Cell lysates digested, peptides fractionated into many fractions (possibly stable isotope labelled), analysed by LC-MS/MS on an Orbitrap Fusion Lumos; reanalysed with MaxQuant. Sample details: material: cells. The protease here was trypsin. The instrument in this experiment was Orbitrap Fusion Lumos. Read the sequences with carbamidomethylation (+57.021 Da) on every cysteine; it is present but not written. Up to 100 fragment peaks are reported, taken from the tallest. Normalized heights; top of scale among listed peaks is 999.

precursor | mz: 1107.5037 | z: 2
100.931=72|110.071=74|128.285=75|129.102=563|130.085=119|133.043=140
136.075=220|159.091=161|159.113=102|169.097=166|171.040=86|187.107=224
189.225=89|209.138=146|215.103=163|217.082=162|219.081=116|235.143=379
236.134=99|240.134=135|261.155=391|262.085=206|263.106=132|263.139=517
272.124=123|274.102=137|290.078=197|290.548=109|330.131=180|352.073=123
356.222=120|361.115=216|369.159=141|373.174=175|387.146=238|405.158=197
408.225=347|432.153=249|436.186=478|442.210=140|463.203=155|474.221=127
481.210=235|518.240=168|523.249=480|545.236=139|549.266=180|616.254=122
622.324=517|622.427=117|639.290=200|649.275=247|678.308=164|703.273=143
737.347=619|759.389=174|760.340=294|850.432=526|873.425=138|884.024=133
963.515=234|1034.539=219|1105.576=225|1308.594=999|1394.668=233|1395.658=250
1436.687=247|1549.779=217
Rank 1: VSADTCSVCEAALLDVDFNK
Match probability: 0.99
Mods: only the fixed ones
Molecular formula: C92H148N24O35S2
Explained intensity: 43%
Bonds covered: 13 of 19
Neutral mass: 2212.993 Da
Peak assignments: 737.347 y6; 129.102 y1-H2O; 850.432 y7; 622.324 y5; 523.249 y4; 261.155 y2; 408.225 y3; 432.153 CEAA internal; 963.515 y8; 1394.668 y12; 1105.576 y10; 187.107 b2; 1034.539 y9; 361.115 CEA internal; 330.131 DVD internal; 373.174 b4; 169.097 b2-H2O; 703.273 b7-H2O; 133.043 imm. C(cam); 274.102 SAD internal; 240.134 b3-H2O; 474.221 b5; 272.124 EAA internal; 130.085 y1-NH3; 159.113 a2